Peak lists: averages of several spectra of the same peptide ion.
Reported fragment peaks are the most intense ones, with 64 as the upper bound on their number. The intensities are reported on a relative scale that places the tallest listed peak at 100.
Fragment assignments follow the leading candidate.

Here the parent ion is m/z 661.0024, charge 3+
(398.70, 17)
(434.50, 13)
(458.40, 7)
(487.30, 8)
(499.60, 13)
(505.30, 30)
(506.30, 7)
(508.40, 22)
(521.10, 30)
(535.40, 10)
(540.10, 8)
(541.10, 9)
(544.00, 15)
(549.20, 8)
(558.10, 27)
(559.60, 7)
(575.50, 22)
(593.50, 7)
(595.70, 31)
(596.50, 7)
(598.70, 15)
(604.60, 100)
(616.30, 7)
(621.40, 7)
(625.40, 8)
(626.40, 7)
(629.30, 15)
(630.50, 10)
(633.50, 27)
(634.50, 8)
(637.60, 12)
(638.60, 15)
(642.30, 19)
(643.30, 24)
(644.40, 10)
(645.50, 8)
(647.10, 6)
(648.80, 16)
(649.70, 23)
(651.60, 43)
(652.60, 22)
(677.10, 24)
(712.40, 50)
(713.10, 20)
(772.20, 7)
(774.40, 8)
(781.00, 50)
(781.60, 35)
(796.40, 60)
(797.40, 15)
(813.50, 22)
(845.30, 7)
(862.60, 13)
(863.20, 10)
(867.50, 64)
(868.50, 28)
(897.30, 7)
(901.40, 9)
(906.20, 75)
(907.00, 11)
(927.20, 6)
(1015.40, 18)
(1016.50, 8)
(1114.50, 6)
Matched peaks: {"505.30": "y5", "796.40": "y7 +YK", "398.70": "y7(2+)", "867.50": "y8 +A", "541.10": "y10(2+) +NV", "677.10": "y13(2+) +SGQ", "712.40": "y14(2+) +A", "781.00": "y15(2+) +H", "862.60": "y16(2+) +Y", "906.20": "y17(2+) +S", "637.60": "y18(3+) +V", "629.30": "b6", "901.40": "b9 +SGQ", "1015.40": "b10 +N", "508.40": "b10(2+)", "1114.50": "b11 +V", "593.50": "b12(2+) +A", "487.30": "y5-H2O", "616.30": "y6-NH3", "604.60": "y17(3+) or y11(2+)", "633.50": "y12(2+) or y6", "506.30": "y5 isotope", "797.40": "y7 isotope", "868.50": "y8 isotope", "1016.50": "b10 isotope"}
Rank 1: AVSYHASGQNVAYKPGGFK 99%
Modified residues: none | Calculated monoisotopic mass: 1979.9854 Da | Explained intensity: 54% | Cleavages seen: 11 of 18 | Protein: Claudin-18 (Cldn18, Q5I0E5) | Location: 208-226

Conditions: Biological source: Rattus norvegicus. Fragmented using CID. Fragments were measured at unit resolution, so match them within 0.5 m/z.